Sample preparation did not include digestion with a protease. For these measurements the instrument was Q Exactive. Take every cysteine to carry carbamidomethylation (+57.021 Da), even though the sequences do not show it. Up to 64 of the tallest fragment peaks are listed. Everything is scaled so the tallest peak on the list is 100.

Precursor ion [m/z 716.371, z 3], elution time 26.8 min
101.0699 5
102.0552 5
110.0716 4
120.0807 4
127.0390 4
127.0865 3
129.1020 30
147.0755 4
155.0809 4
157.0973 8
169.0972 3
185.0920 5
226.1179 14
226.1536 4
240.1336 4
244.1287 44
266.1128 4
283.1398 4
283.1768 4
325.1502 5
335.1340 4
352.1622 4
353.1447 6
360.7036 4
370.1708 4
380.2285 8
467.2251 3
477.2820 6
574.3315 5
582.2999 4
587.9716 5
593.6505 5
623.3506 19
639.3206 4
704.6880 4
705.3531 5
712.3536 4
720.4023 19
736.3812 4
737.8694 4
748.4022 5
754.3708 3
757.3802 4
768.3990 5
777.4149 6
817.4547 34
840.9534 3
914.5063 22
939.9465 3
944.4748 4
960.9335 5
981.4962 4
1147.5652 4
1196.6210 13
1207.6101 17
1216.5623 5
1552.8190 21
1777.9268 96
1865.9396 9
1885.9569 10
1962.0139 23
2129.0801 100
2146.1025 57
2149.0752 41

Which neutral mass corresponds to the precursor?
2146.091 Da, which is the difference m/z − 1.00728 multiplied by 3.

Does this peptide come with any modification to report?
No, nothing to report.

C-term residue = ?
That is glutamine (Q).

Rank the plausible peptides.
QGPSPQGGNKPQGPPPPPGKPQ
Probability: 0.99
Runners-up: nothing close

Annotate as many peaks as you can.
{"y1": 147.0755, "y2": 244.1287, "y6": 623.3506, "y7": 720.4023, "y7(2+)": 360.7036, "y8": 817.4547, "y9": 914.5063, "y15(2+)": 748.4022, "y16": 1552.8190, "y18": 1777.9268, "y20": 1962.0139, "b3": 283.1398, "b4": 370.1708, "b5": 467.2251, "y2-H2O": 226.1179, "y16-NH3(2+)": 768.3990, "b3-NH3": 266.1128, "b4-H2O": 352.1622, "b4-NH3": 353.1447, "b13-NH3": 1216.5623, "b15-H2O(2+)": 705.3531, "b16-NH3(2+)": 754.3708, "b20-H2O": 1885.9569, "a1": 101.0699, "internal GP-CO": 127.0865, "internal GP": 155.0809, "internal PS-CO": 157.0973, "internal PS": 185.0920, "internal KP": 226.1536, "internal PGK": 283.1768, "internal PPGK": 380.2285, "internal PPPGK": 477.2820, "internal PPPPGK": 574.3315, "internal PQGGNK": 582.2999}

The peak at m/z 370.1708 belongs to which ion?
The peak at m/z 370.1708 is assigned to b4, which represents the first 4 residues (QGPS), charge 1+.